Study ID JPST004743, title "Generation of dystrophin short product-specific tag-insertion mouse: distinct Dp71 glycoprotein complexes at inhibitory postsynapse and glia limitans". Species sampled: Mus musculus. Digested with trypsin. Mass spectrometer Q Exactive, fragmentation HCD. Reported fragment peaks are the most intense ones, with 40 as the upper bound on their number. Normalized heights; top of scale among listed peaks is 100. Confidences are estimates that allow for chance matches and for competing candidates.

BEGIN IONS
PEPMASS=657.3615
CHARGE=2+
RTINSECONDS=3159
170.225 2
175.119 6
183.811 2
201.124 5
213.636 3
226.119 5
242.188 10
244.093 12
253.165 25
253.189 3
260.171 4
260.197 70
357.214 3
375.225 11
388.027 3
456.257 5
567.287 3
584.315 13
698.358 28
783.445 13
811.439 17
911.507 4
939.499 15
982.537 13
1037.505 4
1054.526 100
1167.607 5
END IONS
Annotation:
m/z 242.188: y2-H2O
m/z 244.093: internal-QD
m/z 260.197: y2
m/z 357.214: y3-H2O
m/z 375.225: y3
m/z 456.257: b3
m/z 567.287: b4-NH3
m/z 584.315: b4
m/z 698.358: b5
m/z 783.445: a6
m/z 811.439: b6
m/z 911.507: a7
m/z 939.499: b7
m/z 1037.505: b8-NH3
m/z 1054.526: b8
m/z 1167.607: b9
Interpretation: (cam)-IREQNLQDIK
Probability: 55%
Other contenders: IRE(cam)QNLQDIK 15%; other 30%
The peaks do not settle the modification site.
Precursor neutral mass: 1312.708 Da